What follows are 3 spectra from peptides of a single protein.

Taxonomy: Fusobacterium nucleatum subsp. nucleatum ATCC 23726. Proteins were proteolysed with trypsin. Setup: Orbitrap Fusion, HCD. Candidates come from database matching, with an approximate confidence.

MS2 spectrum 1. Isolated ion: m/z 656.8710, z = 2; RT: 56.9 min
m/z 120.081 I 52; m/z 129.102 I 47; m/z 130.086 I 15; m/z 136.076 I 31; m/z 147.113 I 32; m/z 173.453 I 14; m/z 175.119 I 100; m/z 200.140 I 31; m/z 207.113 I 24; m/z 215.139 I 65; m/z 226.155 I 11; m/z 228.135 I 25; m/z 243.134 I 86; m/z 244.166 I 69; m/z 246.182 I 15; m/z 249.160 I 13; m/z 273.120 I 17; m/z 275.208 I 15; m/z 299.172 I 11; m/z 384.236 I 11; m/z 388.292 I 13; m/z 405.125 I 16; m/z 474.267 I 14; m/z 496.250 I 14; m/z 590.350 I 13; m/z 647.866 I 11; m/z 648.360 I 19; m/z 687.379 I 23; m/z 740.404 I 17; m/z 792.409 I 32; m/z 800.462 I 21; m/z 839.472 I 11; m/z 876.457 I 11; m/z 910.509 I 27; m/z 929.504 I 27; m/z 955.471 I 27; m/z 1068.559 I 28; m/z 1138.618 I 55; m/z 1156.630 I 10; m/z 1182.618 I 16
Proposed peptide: INREINVAIDR, 0.99
Explained peaks:
m/z 120.081 I 52 none; m/z 129.102 I 47 none; m/z 130.086 I 15 none; m/z 136.076 I 31 none; m/z 147.113 I 32 none; m/z 173.453 I 14 none; m/z 175.119 I 100 y1; m/z 200.140 I 31 a2; m/z 207.113 I 24 none; m/z 215.139 I 65 EI-CO internal; m/z 226.155 I 11 none; m/z 228.135 I 25 b2; m/z 243.134 I 86 EI internal; m/z 244.166 I 69 none; m/z 246.182 I 15 none; m/z 249.160 I 13 none; m/z 273.120 I 17 y2-NH3; m/z 275.208 I 15 none; m/z 299.172 I 11 none; m/z 384.236 I 11 b3; m/z 388.292 I 13 none; m/z 405.125 I 16 none; m/z 474.267 I 14 y4; m/z 496.250 I 14 b4-NH3; m/z 590.350 I 13 none; m/z 647.866 I 11 precursor-H2O++; m/z 648.360 I 19 precursor-NH3++; m/z 687.379 I 23 y6; m/z 740.404 I 17 b6; m/z 792.409 I 32 none; m/z 800.462 I 21 y7; m/z 839.472 I 11 b7; m/z 876.457 I 11 none; m/z 910.509 I 27 b8; m/z 929.504 I 27 y8; m/z 955.471 I 27 none; m/z 1068.559 I 28 none; m/z 1138.618 I 55 b10; m/z 1156.630 I 10 none; m/z 1182.618 I 16 y10-NH3

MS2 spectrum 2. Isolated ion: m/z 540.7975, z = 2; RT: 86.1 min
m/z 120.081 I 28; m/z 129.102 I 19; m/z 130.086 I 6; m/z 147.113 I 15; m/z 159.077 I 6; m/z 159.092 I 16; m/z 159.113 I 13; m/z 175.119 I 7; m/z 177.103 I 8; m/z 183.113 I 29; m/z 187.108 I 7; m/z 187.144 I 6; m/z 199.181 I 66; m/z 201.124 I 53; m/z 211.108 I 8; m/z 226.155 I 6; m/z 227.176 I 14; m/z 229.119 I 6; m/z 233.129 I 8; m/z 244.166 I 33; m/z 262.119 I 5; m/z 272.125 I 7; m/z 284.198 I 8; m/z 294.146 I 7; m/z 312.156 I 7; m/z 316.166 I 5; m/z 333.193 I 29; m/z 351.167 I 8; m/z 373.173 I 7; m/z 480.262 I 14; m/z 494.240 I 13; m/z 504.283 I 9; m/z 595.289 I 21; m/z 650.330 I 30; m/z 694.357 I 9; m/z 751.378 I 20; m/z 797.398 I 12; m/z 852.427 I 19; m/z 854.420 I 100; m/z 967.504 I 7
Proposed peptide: LIGFGVTMSR, 0.99
Explained peaks:
m/z 120.081 I 28 imm F; m/z 129.102 I 19 none; m/z 130.086 I 6 none; m/z 147.113 I 15 none; m/z 159.077 I 6 none; m/z 159.092 I 16 none; m/z 159.113 I 13 none; m/z 175.119 I 7 y1; m/z 177.103 I 8 none; m/z 183.113 I 29 VT-H2O internal; m/z 187.108 I 7 none; m/z 187.144 I 6 none; m/z 199.181 I 66 a2; m/z 201.124 I 53 VT internal; m/z 211.108 I 8 none; m/z 226.155 I 6 none; m/z 227.176 I 14 b2; m/z 229.119 I 6 none; m/z 233.129 I 8 none; m/z 244.166 I 33 none; m/z 262.119 I 5 GFG internal; m/z 272.125 I 7 none; m/z 284.198 I 8 b3; m/z 294.146 I 7 none; m/z 312.156 I 7 none; m/z 316.166 I 5 none; m/z 333.193 I 29 none; m/z 351.167 I 8 none; m/z 373.173 I 7 none; m/z 480.262 I 14 none; m/z 494.240 I 13 y4; m/z 504.283 I 9 none; m/z 595.289 I 21 none; m/z 650.330 I 30 y6; m/z 694.357 I 9 none; m/z 751.378 I 20 none; m/z 797.398 I 12 y7; m/z 852.427 I 19 none; m/z 854.420 I 100 y8; m/z 967.504 I 7 y9
Likely interfering peptide: EVTGVDFWK [z=2] - 147.113 = y1 | 229.119 = b2 | 333.193 = y2 | 480.262 = y3 | 595.289 = y4 | 694.357 = y5 | 751.378 = y6 | 852.427 = y7

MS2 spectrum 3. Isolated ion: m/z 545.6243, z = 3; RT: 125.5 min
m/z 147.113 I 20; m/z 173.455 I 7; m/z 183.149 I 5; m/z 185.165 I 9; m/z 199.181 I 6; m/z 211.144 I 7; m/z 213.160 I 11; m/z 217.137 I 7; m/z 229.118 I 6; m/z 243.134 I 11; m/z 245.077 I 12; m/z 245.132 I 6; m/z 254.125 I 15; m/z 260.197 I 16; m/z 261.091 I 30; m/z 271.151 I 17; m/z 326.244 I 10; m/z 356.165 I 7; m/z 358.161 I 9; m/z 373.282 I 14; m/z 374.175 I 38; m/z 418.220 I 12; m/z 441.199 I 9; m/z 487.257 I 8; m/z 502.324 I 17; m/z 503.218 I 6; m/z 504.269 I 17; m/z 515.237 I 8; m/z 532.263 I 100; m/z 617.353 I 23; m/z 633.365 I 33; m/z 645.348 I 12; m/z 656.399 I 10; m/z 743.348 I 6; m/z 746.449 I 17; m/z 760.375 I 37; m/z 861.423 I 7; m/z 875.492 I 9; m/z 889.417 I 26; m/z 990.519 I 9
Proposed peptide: NRFNIDELMELIK, 0.99
Explained peaks:
m/z 147.113 I 20 y1; m/z 173.455 I 7 none; m/z 183.149 I 5 none; m/z 185.165 I 9 none; m/z 199.181 I 6 none; m/z 211.144 I 7 none; m/z 213.160 I 11 none; m/z 217.137 I 7 LM-CO internal; m/z 229.118 I 6 ID internal; m/z 243.134 I 11 EL internal; m/z 245.077 I 12 DE internal; m/z 245.132 I 6 LM internal; m/z 254.125 I 15 b2-NH3; m/z 260.197 I 16 y2; m/z 261.091 I 30 ME internal; m/z 271.151 I 17 b2; m/z 326.244 I 10 none; m/z 356.165 I 7 ELM-H2O internal; m/z 358.161 I 9 IDE internal; m/z 373.282 I 14 y3; m/z 374.175 I 38 ELM internal; m/z 418.220 I 12 b3; m/z 441.199 I 9 none; m/z 487.257 I 8 LMEL internal; m/z 502.324 I 17 y4; m/z 503.218 I 6 ELME internal; m/z 504.269 I 17 a4; m/z 515.237 I 8 b4-NH3; m/z 532.263 I 100 b4; m/z 617.353 I 23 a5; m/z 633.365 I 33 y5; m/z 645.348 I 12 b5; m/z 656.399 I 10 none; m/z 743.348 I 6 b6-NH3; m/z 746.449 I 17 y6; m/z 760.375 I 37 b6; m/z 861.423 I 7 a7; m/z 875.492 I 9 y7; m/z 889.417 I 26 b7; m/z 990.519 I 9 y8

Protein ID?
GTPase HflX (hflX, D5RDR1).

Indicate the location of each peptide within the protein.
INREINVAIDR (46-56), LIGFGVTMSR (299-308), NRFNIDELMELIK (527-539).

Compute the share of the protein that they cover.
6% of the sequence (34 out of 600 residues).